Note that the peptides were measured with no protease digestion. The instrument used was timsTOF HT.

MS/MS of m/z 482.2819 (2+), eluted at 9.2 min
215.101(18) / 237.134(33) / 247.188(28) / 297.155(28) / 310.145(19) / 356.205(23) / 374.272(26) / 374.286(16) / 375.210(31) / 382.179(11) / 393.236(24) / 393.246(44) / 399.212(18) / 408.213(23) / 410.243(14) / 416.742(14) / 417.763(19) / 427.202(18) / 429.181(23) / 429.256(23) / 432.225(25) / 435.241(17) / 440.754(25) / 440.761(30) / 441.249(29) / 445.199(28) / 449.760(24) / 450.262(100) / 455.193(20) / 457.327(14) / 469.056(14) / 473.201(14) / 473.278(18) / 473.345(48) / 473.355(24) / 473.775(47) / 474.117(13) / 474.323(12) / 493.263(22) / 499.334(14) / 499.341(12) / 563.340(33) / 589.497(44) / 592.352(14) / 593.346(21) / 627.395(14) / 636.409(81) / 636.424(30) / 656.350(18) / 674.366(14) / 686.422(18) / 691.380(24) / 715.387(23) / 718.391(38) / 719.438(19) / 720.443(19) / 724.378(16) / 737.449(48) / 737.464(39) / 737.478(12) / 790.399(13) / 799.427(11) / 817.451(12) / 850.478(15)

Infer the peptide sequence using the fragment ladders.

For precursor m/z 482.2819 and charge 2+: neutral mass 962.549 Da.

y ladder, starting at 19.018 for water plus a proton, read from the C-terminus:
y 374.272: +355.254 = an unresolved gap
y 473.345: +99.073 = V
y 636.409: +163.064 = Y
y 737.449: +101.040 = T
From the final y ion to the full peptide (MH+): 226.11 = a mass that would fit E + P

b ions: N-terminus first, starting mass one proton (1.007):
b 718.391: +717.384 = an unresolved gap
b 817.451: +99.060 = V
Remaining mass between the last b ion and MH+ - H2O: 128.09 = K

Between the cleavages of b 718.391 and y 374.272, by the precursor mass: 128.10 = K

Putting the steps together: [gap 226.11]TYVKVK. This is not a full sequence.

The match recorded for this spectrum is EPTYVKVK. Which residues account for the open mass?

Gap 226.11 -> EP (226.095)
The whole peptide comes to 962.544 Da, against 962.549 measured.

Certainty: firm, 99%
Annotation:
| m/z | ion |
|---|---|
| 374.27 | y3 |
| 473.35 | y4 |
| 636.41 | y5 |
| 737.45 | y6 |
| 417.76 | y7++ |
| 718.39 | b6 |
| 817.45 | b7 |
| 719.44 | y6-H2O |
| 720.44 | y6-NH3 |
| 310.15 | b3-H2O |
| 473.20 | b4-H2O |
| 799.43 | b7-H2O |
| 473.28 | precursor-H2O++ |